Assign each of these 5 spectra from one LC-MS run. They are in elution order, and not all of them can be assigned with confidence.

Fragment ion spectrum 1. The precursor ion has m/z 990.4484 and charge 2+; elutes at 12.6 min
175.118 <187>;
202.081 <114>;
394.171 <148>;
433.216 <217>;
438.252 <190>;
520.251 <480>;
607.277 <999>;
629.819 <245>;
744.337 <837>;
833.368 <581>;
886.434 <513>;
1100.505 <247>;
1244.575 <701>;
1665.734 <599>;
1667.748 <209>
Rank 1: GGSISGGGYGSGGGK[+57.0215]HSSGGGSR
Match confidence: less likely
Marked peaks: 175.118 (y1) | 433.216 (y5) | 520.251 (y6) | 607.277 (y7) | 744.337 (y8) | 1100.505 (y12) | 1244.575 (y14) | 1665.734 (y19) | 833.368 (y19^2+) | 202.081 (b3)

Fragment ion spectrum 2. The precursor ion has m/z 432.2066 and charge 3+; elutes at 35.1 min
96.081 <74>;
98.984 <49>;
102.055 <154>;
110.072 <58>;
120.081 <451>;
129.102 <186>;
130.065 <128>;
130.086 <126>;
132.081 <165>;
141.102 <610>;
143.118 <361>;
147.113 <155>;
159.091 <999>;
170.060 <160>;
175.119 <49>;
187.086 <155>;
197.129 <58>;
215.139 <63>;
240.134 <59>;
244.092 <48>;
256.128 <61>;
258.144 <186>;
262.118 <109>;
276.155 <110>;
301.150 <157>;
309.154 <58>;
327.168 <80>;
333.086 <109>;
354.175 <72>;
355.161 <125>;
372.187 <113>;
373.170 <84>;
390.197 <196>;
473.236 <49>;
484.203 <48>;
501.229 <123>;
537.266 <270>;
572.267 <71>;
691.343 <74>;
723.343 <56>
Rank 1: [+57.0215]-KDAEAWFNEK
Match confidence: about even
Not ruled out: K[+57.0215]DAEAWFNEK [less likely]
Marked peaks (top candidate): 147.113 (y1) | 276.155 (y2) | 390.197 (y3) | 537.266 (y4) | 723.343 (y5) | 301.150 (b2) | 372.187 (b3) | 501.229 (b4) | 572.267 (b5) | 129.102 (y1-H2O) | 130.086 (y1-NH3) | 258.144 (y2-H2O) | 373.170 (y3-NH3) | 354.175 (b3-H2O) | 355.161 (b3-NH3) | 484.203 (b4-NH3) | 473.236 (a4) | 244.092 (NE internal) | 262.118 (FN internal) | 102.055 (imm(E)) | 120.081 (imm(F)) | 159.091 (imm(W))

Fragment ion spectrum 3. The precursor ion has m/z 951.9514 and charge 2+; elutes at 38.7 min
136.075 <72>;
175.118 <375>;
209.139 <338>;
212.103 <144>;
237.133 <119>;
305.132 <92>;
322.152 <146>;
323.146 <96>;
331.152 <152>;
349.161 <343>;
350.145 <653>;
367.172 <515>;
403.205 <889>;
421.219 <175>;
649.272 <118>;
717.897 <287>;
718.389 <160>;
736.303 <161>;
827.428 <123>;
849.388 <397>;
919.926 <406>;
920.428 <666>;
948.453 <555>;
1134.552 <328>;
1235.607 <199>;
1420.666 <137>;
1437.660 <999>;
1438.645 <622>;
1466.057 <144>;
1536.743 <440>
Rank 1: QTHVSDTSVVLSMDNNR
Match confidence: almost certain
Modified residues: none
Explained intensity: 67%
Cleavages seen: 10 of 16
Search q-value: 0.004
Marked peaks: 175.118 (y1) | 403.205 (y3) | 649.272 (y5) | 736.303 (y6) | 849.388 (y7) | 948.453 (y8) | 1134.552 (y10) | 1235.607 (y11) | 1437.660 (y13) | 1536.743 (y14) | 367.172 (b3) | 212.103 (b2-H2O) | 349.161 (b3-H2O) | 350.145 (b3-NH3) | 209.139 (HV-CO internal) | 237.133 (HV internal)

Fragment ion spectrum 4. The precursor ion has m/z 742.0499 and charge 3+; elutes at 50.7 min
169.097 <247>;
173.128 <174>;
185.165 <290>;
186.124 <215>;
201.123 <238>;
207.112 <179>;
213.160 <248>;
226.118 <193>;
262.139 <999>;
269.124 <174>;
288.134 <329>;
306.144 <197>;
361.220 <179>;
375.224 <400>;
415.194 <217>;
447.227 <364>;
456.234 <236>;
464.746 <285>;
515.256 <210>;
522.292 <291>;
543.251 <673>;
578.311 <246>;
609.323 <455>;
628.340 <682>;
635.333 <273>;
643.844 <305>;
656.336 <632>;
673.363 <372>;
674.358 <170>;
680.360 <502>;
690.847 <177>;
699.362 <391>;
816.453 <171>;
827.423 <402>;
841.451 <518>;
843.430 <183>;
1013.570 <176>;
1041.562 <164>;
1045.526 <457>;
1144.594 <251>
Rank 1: EREQIK[+57.0215]SLNNQFASFIDK
Match confidence: more likely than not
Marked peaks: 262.139 (y2) | 375.224 (y3) | 522.292 (y4) | 609.323 (y5) | 680.360 (y6) | 827.423 (y7) | 415.194 (b3) | 543.251 (b4) | 656.336 (b5) | 841.451 (b6) | 464.746 (b7^2+) | 1041.562 (b8) | 578.311 (b9^2+) | 635.333 (b10^2+) | 699.362 (b11^2+) | 269.124 (b2-NH3) | 456.234 (b7-NH3^2+) | 690.847 (b11-NH3^2+) | 515.256 (a4) | 628.340 (a5) | 1013.570 (a8) | 173.128 (SL-CO internal) | 201.123 (SL internal) | 288.134 (FAS-H2O internal) | 306.144 (FAS internal)

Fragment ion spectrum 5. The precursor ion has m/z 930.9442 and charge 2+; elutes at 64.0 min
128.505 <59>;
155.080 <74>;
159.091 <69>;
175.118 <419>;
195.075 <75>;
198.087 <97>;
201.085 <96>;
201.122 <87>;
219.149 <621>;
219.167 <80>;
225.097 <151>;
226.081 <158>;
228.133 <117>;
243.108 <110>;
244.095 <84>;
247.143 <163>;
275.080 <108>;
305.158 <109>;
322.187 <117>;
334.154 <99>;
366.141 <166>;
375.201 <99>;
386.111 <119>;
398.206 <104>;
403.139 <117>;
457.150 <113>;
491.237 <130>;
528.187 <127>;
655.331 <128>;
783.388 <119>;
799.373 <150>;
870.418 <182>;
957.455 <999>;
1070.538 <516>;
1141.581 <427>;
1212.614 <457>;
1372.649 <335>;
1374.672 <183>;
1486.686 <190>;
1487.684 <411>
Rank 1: FVQNC[+57.0215]AALSSGAFWFR
Match confidence: almost certain
Modified residues: carbamidomethylation on C5
Explained intensity: 72%
Cleavages seen: 12 of 15
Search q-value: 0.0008
Organism: Homo sapiens
Marked peaks: 175.118 (y1) | 322.187 (y2) | 655.331 (y4) | 783.388 (y6) | 870.418 (y7) | 957.455 (y8) | 1070.538 (y9) | 1141.581 (y10) | 1212.614 (y11) | 1372.649 (y12) | 1486.686 (y13) | 247.143 (b2) | 375.201 (b3) | 305.158 (y2-NH3) | 491.237 (y3-NH3) | 219.149 (a2) | 201.122 (LS internal) | 228.133 (VQ internal) | 243.108 (QN internal) | 275.080 (NC[+57.0215] internal) | 334.154 (FW internal) | 403.139 (QNC[+57.0215] internal) | 159.091 (imm(W))

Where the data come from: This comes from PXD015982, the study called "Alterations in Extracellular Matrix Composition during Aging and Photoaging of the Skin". Organism of origin: Homo sapiens. Sample conditions: material: skin, forearm (sun-exposed). The proteins had been digested by trypsin. The mass spectrometer was LTQ Orbitrap Velos.